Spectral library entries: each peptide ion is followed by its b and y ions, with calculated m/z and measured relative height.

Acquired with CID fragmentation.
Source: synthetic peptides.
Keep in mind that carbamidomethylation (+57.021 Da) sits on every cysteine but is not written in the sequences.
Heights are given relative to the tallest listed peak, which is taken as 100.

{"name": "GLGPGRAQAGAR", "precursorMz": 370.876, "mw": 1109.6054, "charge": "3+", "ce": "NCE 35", "peakList": {"171.113": [9, "b2"], "175.119": [1, "y1"], "228.134": [4, "b3"], "246.156": [1, "y2"], "251.640": [1, "y5(2+)"], "269.658": [1, "b6(2+)"], "287.159": [1, "y6(2+)"], "303.178": [1, "y3"], "305.177": [1, "b7(2+)"], "325.187": [1, "b4"], "365.209": [27, "y7(2+)"], "374.215": [1, "y4"], "382.208": [1, "b5"], "393.720": [1, "y8(2+)"], "404.725": [1, "b9(2+)"], "442.246": [17, "y9(2+)"], "470.757": [100, "y10(2+)"], "502.273": [1, "y5"], "573.310": [1, "y6"], "609.347": [1, "b7"]}}

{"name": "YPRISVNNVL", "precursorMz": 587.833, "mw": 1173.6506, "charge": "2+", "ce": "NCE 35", "peakList": {"231.170": [2, "y2"], "261.123": [1, "b2"], "309.174": [1, "b5(2+)"], "345.213": [1, "y3"], "415.730": [1, "b7(2+)"], "417.224": [2, "b3"], "459.256": [2, "y4"], "472.751": [26, "b8(2+)"], "506.301": [1, "y9(2+)"], "522.285": [100, "b9(2+)"], "530.309": [5, "b4"], "558.325": [1, "y5"], "617.341": [2, "b5"], "645.357": [1, "y6"], "716.409": [6, "b6"], "758.441": [1, "y7"], "830.452": [4, "b7"], "914.542": [1, "y8"], "944.495": [10, "b8"], "1011.595": [1, "y9"], "1043.563": [2, "b9"]}}

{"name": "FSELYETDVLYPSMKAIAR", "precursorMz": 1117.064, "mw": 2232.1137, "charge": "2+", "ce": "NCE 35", "peakList": {"359.240": [1, "y3"], "364.150": [1, "b3"], "430.277": [3, "y4"], "477.234": [2, "b4"], "518.784": [1, "y9(2+)"], "558.372": [4, "y5"], "575.326": [1, "y10(2+)"], "624.860": [1, "y11(2+)"], "640.298": [3, "b5"], "682.374": [1, "y12(2+)"], "689.413": [3, "y6"], "732.898": [1, "y13(2+)"], "769.340": [3, "b6"], "776.445": [3, "y7"], "797.419": [3, "y14(2+)"], "870.388": [3, "b7"], "873.497": [100, "y8"], "878.951": [2, "y15(2+)"], "902.429": [1, "b15(2+)"], "985.415": [7, "b8"], "994.490": [1, "b17(2+)"], "1000.014": [3, "y17(2+)"], "1036.561": [59, "y9"], "1149.645": [37, "y10"], "1197.567": [9, "b10"], "1248.713": [23, "y11"], "1360.631": [6, "b11"], "1363.740": [13, "y12"], "1457.683": [1, "b12"], "1464.788": [16, "y13"], "1544.716": [1, "b13"], "1593.830": [10, "y14"], "1675.756": [1, "b14"], "1756.894": [4, "y15"], "1803.851": [1, "b15"], "1869.978": [1, "y16"], "1874.888": [1, "b16"], "1987.972": [1, "b17"], "1999.021": [1, "y17"]}}

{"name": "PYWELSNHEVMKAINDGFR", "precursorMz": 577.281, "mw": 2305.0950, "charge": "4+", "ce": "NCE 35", "peakList": {"175.119": [1, "y1"], "190.108": [1, "y3(2+)"], "261.123": [15, "b2"], "307.503": [1, "y8(3+)"], "322.187": [3, "y2"], "351.183": [1, "y9(3+)"], "361.185": [1, "y6(2+)"], "379.209": [13, "y3"], "384.206": [1, "y10(3+)"], "396.704": [2, "y7(2+)"], "427.220": [1, "y11(3+)"], "447.203": [5, "b3"], "460.751": [7, "y8(2+)"], "472.907": [7, "y12(3+)"], "494.236": [7, "y4"], "505.575": [4, "b12(3+)"], "510.921": [4, "y13(3+)"], "514.235": [6, "b8(2+)"], "526.271": [6, "y9(2+)"], "529.254": [2, "b13(3+)"], "539.932": [5, "y14(3+)"], "566.948": [4, "b14(3+)"], "575.805": [1, "y10(2+)"], "576.245": [1, "b4"], "577.626": [1, "y15(3+)"], "604.963": [1, "b15(3+)"], "608.279": [15, "y5"], "628.291": [4, "b10(2+)"], "640.327": [8, "y11(2+)"], "643.305": [4, "b16(3+)"], "662.312": [1, "b17(3+)"], "682.667": [100, "y17(3+)"], "689.329": [2, "b5"], "693.811": [2, "b11(2+)"], "708.856": [7, "y12(2+)"], "711.335": [1, "b18(3+)"], "721.363": [8, "y6"], "737.021": [35, "y18(3+)"], "757.858": [1, "b12(2+)"], "765.878": [4, "y13(2+)"], "776.361": [1, "b6"], "792.400": [11, "y7"], "793.377": [8, "b13(2+)"], "809.394": [14, "y14(2+)"], "865.936": [22, "y15(2+)"], "890.404": [1, "b7"], "920.495": [2, "y8"], "930.457": [12, "y16(2+)"], "964.454": [1, "b16(2+)"], "992.965": [1, "b17(2+)"], "1023.497": [1, "y17(2+)"], "1027.463": [1, "b8"], "1051.535": [1, "y9"], "1150.604": [1, "y10"], "1156.506": [1, "b9"], "1255.574": [1, "b10"], "1279.646": [1, "y11"], "1386.615": [1, "b11"], "1514.710": [1, "b12"]}}

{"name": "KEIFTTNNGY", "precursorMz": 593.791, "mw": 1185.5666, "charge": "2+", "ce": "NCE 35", "peakList": {"182.081": [11, "y1"], "239.103": [17, "y2"], "258.145": [11, "b2"], "310.176": [1, "b5(2+)"], "353.146": [24, "y3"], "371.229": [78, "b3"], "417.721": [1, "b7(2+)"], "467.188": [18, "y4"], "474.743": [5, "b8(2+)"], "503.254": [35, "b9(2+)"], "518.297": [100, "b4"], "568.236": [65, "y5"], "619.345": [73, "b5"], "669.284": [69, "y6"], "720.393": [32, "b6"], "816.352": [68, "y7"], "834.436": [19, "b7"], "929.436": [9, "y8"], "948.479": [28, "b8"], "1005.500": [40, "b9"], "1058.479": [1, "y9"]}}

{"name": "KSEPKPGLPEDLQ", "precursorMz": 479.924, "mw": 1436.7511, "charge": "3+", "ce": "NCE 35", "peakList": {"147.076": [18, "y1"], "173.092": [1, "b3(2+)"], "216.134": [2, "b2"], "221.618": [1, "b4(2+)"], "260.160": [4, "y2"], "285.666": [5, "b5(2+)"], "334.192": [1, "b6(2+)"], "345.177": [7, "b3"], "375.187": [1, "y3"], "419.245": [15, "b8(2+)"], "442.230": [2, "b4"], "498.772": [1, "y9(2+)"], "504.230": [1, "y4"], "532.293": [10, "b10(2+)"], "547.298": [1, "y10(2+)"], "570.325": [1, "b5"], "589.806": [40, "b11(2+)"], "601.283": [5, "y5"], "646.348": [100, "b12(2+)"], "655.335": [9, "y12(2+)"], "667.377": [1, "b6"], "714.367": [4, "y6"], "724.399": [1, "b7"], "771.388": [1, "y7"], "837.483": [1, "b8"], "868.441": [1, "y8"], "934.536": [1, "b9"], "1063.578": [1, "b10"], "1093.589": [1, "y10"], "1178.605": [1, "b11"], "1222.631": [1, "y11"]}}

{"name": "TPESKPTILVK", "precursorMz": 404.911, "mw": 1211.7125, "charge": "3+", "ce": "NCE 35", "peakList": {"147.113": [2, "y1"], "180.136": [1, "y3(2+)"], "199.108": [6, "b2"], "236.678": [1, "y4(2+)"], "246.181": [1, "y2"], "272.142": [1, "b5(2+)"], "287.202": [1, "y5(2+)"], "320.669": [1, "b6(2+)"], "328.150": [2, "b3"], "335.729": [9, "y6(2+)"], "359.265": [3, "y3"], "371.193": [100, "b7(2+)"], "415.182": [1, "b4"], "427.735": [1, "b8(2+)"], "443.292": [5, "y8(2+)"], "472.349": [2, "y4"], "484.277": [3, "b9(2+)"], "507.813": [12, "y9(2+)"], "533.811": [2, "b10(2+)"], "543.277": [3, "b5"], "556.340": [24, "y10(2+)"], "573.397": [1, "y5"], "640.330": [1, "b6"], "670.450": [5, "y6"], "741.378": [1, "b7"], "798.545": [1, "y7"], "854.462": [1, "b8"], "885.577": [1, "y8"], "967.546": [1, "b9"], "1014.619": [1, "y9"]}}

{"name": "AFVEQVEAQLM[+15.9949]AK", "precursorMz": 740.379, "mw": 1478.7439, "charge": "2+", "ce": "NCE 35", "peakList": {"218.150": [4, "y2"], "219.113": [5, "b2"], "318.181": [8, "b3"], "339.186": [2, "y6(2+)"], "365.185": [25, "y3"], "447.224": [11, "b4"], "453.242": [1, "y8(2+)"], "478.269": [36, "y4"], "517.271": [3, "y9(2+)"], "575.282": [16, "b5"], "581.792": [5, "y10(2+)"], "606.328": [31, "y5"], "631.326": [24, "y11(2+)"], "674.351": [47, "b6"], "677.365": [52, "y6"], "704.861": [3, "y12(2+)"], "803.393": [28, "b7"], "806.408": [100, "y7"], "874.430": [24, "b8"], "905.476": [50, "y8"], "1002.489": [27, "b9"], "1033.535": [29, "y9"], "1115.573": [31, "b10"], "1162.577": [27, "y10"], "1261.646": [6, "y11"], "1262.609": [23, "b11"], "1333.646": [13, "b12"]}}

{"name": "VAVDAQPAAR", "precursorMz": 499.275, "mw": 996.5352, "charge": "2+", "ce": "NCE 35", "peakList": {"171.113": [8, "b2"], "175.119": [2, "y1"], "246.156": [2, "y2"], "270.181": [6, "b3"], "271.656": [1, "y5(2+)"], "307.174": [1, "y6(2+)"], "317.193": [1, "y3"], "364.688": [1, "y7(2+)"], "385.208": [8, "b4"], "414.222": [100, "y8(2+)"], "414.246": [100, "y4"], "449.741": [4, "y9(2+)"], "456.245": [11, "b5"], "542.305": [23, "y5"], "584.304": [27, "b6"], "613.342": [16, "y6"], "681.357": [1, "b7"], "728.369": [36, "y7"], "752.394": [2, "b8"], "823.431": [3, "b9"], "827.437": [25, "y8"], "898.474": [2, "y9"]}}